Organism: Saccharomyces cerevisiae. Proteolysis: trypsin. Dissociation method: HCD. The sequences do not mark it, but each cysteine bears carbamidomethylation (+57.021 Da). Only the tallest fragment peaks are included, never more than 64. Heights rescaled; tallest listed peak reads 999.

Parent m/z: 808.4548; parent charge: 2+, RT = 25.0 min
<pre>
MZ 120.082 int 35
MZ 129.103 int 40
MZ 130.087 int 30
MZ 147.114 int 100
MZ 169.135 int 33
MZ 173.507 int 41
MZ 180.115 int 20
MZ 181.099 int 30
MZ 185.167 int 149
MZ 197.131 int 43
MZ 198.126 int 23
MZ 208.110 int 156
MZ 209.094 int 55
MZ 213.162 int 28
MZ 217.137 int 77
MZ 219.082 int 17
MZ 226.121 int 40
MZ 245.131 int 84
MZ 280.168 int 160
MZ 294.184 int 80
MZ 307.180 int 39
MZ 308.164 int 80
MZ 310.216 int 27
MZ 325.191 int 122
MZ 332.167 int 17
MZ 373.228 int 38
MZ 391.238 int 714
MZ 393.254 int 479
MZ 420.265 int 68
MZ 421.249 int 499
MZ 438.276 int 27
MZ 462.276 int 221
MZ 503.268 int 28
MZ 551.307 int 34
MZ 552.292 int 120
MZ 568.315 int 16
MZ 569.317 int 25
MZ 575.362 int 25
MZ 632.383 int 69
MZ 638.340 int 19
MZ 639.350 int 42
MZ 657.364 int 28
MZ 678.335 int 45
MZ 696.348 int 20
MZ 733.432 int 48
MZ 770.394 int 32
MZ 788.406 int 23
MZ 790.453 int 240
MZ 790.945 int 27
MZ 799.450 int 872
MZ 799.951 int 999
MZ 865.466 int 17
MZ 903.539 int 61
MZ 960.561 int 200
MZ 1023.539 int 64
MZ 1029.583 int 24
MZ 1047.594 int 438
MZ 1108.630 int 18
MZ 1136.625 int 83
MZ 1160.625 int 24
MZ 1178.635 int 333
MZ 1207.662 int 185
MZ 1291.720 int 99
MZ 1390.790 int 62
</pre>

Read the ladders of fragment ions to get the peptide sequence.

At charge 2+, a precursor m/z of 808.4548 gives a neutral mass of 1614.895 Da.

Start at 19.018 (water plus a proton) and follow the y series from the C-terminus:
y1 147.114: +128.096 = K
y2 294.184: +147.070 = F
y3 391.238: +97.054 = P
y4 462.276: +71.038 = A
y5 575.362: +113.086 = L/I
y6 632.383: +57.021 = G
y7 733.432: +101.049 = T
y8 790.453: +57.021 = G
y9 903.539: +113.086 = L/I
y10 960.561: +57.022 = G
y11 1047.594: +87.033 = S
y12 1178.635: +131.041 = M
y13 1291.720: +113.085 = L/I
y14 1390.790: +99.070 = V
From the last y ion to the intact peptide (MH+): 225.11 = a gap that could be P + Q

b ladder from the N-terminus, baseline proton = 1.007:
b2 226.121: +225.114 = a gap that could be P + Q
b3 325.191: +99.070 = V
b4 438.276: +113.085 = L/I
b5 569.317: +131.041 = M

These steps get as far as {225.114}VLMSGLGTGLAPFK, leaving the gaps open. Each L may be isoleucine.

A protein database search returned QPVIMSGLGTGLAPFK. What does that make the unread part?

QP accounts for the 225.114 gap (calc. 225.111).
Total: 1614.880 Da calculated, 1614.895 Da from the precursor.

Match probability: 0.99
Fragment matches: y1+ at 147.114, y2+ at 294.184, y3+ at 391.238, y4+ at 462.276, y5+ at 575.362, y6+ at 632.383, y7+ at 733.432, y8+ at 790.453, y9+ at 903.539, y10+ at 960.561, y11+ at 1047.594, y12+ at 1178.635, y13+ at 1291.720, y14+ at 1390.790, b2+ at 226.121, b3+ at 325.191, b4+ at 438.276, b5+ at 569.317, y1-H2O+ at 129.103, y1-NH3+ at 130.087, y3-H2O+ at 373.228, y11-H2O+ at 1029.583, y12-H2O+ at 1160.625, b2-H2O+ at 208.110, b2-NH3+ at 209.094, b3-H2O+ at 307.180, b3-NH3+ at 308.164, b4-H2O+ at 420.265, b4-NH3+ at 421.249, b5-H2O+ at 551.307, b5-NH3+ at 552.292, b6-H2O+ at 638.340, b7-NH3+ at 696.348, b9-H2O+ at 865.466, b11-H2O+ at 1023.539, b12-H2O+ at 1136.625, b13-H2O+ at 1207.662, a2+ at 198.126, precursor-H2O++ at 799.450, int(PV-CO) at 169.135, int(VI-CO) at 185.167, int(PV) at 197.131, int(VI) at 213.162, int(PF-CO) at 217.137, int(MS) at 219.082, int(PF) at 245.131, int(PVI) at 310.216, int(IMS) at 332.167, Imm-F at 120.082, precursor-H2O++ 13C at 799.951